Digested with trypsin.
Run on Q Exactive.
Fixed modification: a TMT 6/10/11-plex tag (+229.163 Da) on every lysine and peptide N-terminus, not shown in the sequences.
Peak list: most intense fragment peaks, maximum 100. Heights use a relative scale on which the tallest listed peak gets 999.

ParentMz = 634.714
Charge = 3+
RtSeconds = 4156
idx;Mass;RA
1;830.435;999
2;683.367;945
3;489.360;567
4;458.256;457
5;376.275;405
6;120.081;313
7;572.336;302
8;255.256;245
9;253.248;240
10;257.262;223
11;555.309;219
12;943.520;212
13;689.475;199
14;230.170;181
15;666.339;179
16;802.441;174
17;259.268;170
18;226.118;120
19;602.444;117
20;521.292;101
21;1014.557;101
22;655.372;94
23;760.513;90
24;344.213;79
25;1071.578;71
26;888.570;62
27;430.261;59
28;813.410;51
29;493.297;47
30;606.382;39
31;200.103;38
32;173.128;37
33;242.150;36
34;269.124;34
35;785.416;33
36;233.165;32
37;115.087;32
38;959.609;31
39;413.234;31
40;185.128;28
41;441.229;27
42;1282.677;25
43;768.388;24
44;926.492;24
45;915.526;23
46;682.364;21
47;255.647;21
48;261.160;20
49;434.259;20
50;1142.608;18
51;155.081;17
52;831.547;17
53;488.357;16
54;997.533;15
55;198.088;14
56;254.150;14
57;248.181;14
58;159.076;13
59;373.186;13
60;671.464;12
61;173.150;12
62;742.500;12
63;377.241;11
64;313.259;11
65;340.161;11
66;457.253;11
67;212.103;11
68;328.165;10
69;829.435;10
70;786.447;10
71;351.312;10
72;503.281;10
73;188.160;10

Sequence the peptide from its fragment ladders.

The precursor ion (m/z 634.714, charge 3+) has a neutral mass of 1901.120 Da.

y ladder from the C-terminus, baseline water + proton = 19.018:
y1 376.275: +357.257 = K(+229.16)
y2 489.360: +113.085 = L/I
y3 602.444: +113.084 = L/I
y4 689.475: +87.031 = S
y5 760.513: +71.038 = A
y6 831.547: +71.034 = A
y7 888.570: +57.023 = G
y8 959.609: +71.039 = A
From the last y ion to the whole peptide (MH+): 942.52 = a gap, not read here

b ladder from the N-terminus, baseline proton = 1.007:
b1 344.213: +343.206 = N with the terminal +229.16
b2 458.256: +114.043 = N
b3 555.309: +97.053 = P
b4 683.367: +128.058 = Q
b5 830.435: +147.068 = F
b6 943.520: +113.085 = L/I
b7 1014.557: +71.037 = A
b8 1071.578: +57.021 = G
b9 1142.608: +71.030 = A

NNPQFLAGAASILK, calculated mass 1901.114 Da, is the peptide that was matched. The mass differences alone cannot distinguish L from I.

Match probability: 0.99
Peak annotations: F immonium = 120.081, int AS = 159.076, int LA = 185.128, int AGA = 200.103, int NP = 212.103, int PQ = 226.118, tag ion = 230.170, int FL-CO = 233.165, int LAG = 242.150, int FL = 261.160, int NPQ = 340.161, b(1) = 344.213, int PQF = 373.186, y(1) = 376.275, a(2) = 430.261, b(2)-NH3 = 441.229, b(2) = 458.256, y(2) = 489.360, b(3) = 555.309, y(3) = 602.444, a(4) = 655.372, b(4)-NH3 = 666.339, y(4)-H2O = 671.464, b(4) = 683.367, y(4) = 689.475, y(5)-H2O = 742.500, y(5) = 760.513, a(5) = 802.441, b(5)-NH3 = 813.410, b(5) = 830.435, y(6) = 831.547, y(7) = 888.570, a(6) = 915.526, b(6)-NH3 = 926.492, b(6) = 943.520, y(8) = 959.609, b(7)-NH3 = 997.533, b(7) = 1014.557, b(8) = 1071.578, b(9) = 1142.608, b(11)-H2O = 1282.677